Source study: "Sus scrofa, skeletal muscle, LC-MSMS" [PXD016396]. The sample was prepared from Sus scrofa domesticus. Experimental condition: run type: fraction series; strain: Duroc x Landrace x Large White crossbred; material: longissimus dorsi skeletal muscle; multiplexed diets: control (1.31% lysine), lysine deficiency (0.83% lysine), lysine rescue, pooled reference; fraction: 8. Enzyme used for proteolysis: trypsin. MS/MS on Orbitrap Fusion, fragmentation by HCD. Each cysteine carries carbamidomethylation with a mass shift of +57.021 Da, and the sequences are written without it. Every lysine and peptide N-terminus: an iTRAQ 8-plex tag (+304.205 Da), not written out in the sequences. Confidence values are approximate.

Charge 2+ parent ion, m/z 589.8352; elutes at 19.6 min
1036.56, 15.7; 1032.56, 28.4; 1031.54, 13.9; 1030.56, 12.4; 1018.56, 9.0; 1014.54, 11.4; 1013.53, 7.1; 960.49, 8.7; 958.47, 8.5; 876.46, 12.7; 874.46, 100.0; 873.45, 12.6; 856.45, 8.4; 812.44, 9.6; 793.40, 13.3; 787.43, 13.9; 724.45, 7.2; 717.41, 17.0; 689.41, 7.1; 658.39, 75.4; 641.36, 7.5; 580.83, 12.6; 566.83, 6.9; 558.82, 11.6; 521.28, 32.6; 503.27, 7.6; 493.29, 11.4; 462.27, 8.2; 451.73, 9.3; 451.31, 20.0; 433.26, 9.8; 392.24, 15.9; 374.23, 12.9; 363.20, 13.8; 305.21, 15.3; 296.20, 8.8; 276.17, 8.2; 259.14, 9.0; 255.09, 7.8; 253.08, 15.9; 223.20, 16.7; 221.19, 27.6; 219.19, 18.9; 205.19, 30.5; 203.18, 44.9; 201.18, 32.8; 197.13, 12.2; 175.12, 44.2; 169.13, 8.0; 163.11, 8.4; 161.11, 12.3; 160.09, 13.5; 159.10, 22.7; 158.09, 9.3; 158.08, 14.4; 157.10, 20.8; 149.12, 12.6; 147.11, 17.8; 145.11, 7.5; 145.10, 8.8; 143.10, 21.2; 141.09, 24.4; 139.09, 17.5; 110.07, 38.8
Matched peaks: 158.09 y(1)-NH3 | 175.12 y(1) | 259.14 y(2)-NH3 | 276.17 y(2) | 296.20 internal PVV | 363.20 y(3) | 392.24 b(1) | 462.27 y(4) | 493.29 a(2) | 503.27 b(2)-H2O | 521.28 b(2) | 580.83 parent-H2O^2+ | 641.36 y(6)-NH3 | 658.39 y(6) | 689.41 a(4) | 717.41 b(4) | 787.43 y(7)
Leading candidate: SEPVVSTR
Posterior probability: 99%
Mods: only the fixed ones
Mass error: -4.3 ppm
Share of listed intensity explained: 27%
Bonds covered: 6 of 7
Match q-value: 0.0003
Source protein: Family with sequence similarity 114 member A2 (FAM114A2, A0A8D1E328)
Species: Sus scrofa
Neutral mass: 1177.656 Da
Order not shown by the fragments: P3-V4